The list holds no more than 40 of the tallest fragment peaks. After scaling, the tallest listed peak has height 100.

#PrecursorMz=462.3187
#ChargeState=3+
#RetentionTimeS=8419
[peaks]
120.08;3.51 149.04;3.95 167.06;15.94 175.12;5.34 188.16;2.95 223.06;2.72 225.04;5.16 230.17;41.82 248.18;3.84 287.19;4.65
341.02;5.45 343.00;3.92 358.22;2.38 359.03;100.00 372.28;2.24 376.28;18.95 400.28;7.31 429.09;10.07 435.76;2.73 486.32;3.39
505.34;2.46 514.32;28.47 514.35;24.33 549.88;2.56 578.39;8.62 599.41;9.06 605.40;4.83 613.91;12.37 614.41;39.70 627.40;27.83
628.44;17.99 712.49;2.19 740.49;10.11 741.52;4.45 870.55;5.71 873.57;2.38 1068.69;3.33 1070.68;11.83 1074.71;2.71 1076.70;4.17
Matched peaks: 230.17 = intact tag; 287.19 = b1; 372.28 = a2; 376.28 = y1; 400.28 = b2; 486.32 = a3; 505.34 = b7 2+; 514.32 = b3; 549.88 = y7 2+; 599.41 = a4; 627.40 = b4; 628.44 = y3-NH3; 712.49 = a5; 740.49 = b5; 741.52 = y4-NH3
Ranked matches:
1. [+229.1629]-GLNLLIRK[+229.1629] (0.99)
Chemical formula: C58[13C]8H119N15[15N]2O14
Error: +0.8 ppm
Matched intensity: 39%
Bonds covered: 6 of 7
Taxon: Homo sapiens
Observed mass: 1383.934 Da

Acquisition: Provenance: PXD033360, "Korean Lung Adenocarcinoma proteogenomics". Sampled organism(s): Homo sapiens. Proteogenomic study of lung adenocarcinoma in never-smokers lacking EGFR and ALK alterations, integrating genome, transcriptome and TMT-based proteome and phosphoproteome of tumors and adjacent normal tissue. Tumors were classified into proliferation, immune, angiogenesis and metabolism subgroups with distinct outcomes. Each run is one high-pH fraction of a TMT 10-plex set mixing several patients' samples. Recorded for this sample: material: lung tissue; clinical group: never-smoker lung adenocarcinoma without EGFR or ALK alteration; extract: tryptic peptides, high-pH reversed-phase fraction, global proteome; fraction: 10. Digested with trypsin. Which instrument and fragmentation? Q Exactive and HCD.